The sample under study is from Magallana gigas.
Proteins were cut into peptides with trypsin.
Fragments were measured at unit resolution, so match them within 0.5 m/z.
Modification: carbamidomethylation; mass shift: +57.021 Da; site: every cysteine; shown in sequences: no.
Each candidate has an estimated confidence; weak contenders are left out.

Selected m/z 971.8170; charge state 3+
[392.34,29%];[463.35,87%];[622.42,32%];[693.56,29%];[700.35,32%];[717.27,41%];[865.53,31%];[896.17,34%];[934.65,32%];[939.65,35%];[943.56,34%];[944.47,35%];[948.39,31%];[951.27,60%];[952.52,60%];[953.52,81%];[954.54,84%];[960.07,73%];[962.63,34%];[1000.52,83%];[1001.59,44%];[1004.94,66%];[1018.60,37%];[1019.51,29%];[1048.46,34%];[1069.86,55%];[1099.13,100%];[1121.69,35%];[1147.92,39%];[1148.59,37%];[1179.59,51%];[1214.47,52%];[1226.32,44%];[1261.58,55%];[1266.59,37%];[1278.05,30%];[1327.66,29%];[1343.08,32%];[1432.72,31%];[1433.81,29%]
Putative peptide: not identified